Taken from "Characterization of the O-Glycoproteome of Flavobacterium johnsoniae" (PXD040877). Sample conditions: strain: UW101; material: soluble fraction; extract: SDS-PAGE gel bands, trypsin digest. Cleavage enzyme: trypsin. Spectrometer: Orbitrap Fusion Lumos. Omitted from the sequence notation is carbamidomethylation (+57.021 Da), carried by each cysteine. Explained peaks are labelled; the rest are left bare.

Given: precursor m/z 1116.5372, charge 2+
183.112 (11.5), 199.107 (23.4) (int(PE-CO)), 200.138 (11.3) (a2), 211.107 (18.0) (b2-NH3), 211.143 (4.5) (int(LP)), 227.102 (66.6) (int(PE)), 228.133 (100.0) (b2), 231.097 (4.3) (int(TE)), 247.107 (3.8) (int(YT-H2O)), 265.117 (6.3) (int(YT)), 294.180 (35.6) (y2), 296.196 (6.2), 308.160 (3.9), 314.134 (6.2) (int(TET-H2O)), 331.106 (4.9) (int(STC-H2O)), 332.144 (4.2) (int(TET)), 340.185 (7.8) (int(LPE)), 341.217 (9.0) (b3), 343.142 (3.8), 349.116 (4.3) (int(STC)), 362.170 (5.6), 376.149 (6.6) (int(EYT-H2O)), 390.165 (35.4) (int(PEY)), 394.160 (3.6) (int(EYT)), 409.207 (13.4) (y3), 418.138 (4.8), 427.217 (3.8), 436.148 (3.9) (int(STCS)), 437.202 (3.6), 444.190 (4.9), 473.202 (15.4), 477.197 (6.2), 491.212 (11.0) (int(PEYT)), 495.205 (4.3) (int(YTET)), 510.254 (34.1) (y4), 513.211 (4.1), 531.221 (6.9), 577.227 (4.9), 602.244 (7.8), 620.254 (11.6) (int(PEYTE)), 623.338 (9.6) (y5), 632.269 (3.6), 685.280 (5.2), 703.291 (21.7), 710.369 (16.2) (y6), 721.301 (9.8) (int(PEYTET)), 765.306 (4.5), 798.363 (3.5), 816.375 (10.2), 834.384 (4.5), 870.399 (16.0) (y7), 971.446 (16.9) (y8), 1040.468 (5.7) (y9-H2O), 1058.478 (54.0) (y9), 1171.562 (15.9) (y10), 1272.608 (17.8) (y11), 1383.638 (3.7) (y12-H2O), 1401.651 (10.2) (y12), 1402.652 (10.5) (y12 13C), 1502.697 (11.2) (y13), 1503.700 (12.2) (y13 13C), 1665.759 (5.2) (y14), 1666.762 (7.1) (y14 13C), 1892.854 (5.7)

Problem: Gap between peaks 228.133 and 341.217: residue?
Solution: The gap equals 113.084 and corresponds to leucine or isoleucine (L/I), which has a residue mass of 113.084.

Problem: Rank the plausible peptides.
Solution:
1. LNLPEYTETISTCSITDFK	0.99

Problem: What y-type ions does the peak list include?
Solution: y2, y3, y4, y5, y6, y7, y8, y9, y10, y11, y12, y13 and y14.

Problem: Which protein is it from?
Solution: Heat shock protein DnaJ domain protein (Fjoh_4342, A5FBR5), residues 72 to 90.

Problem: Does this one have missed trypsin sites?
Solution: No.

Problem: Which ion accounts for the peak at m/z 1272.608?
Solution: The m/z 1272.608 peak is y11, meaning the last 11 residues (TISTCSITDFK), charge 1+.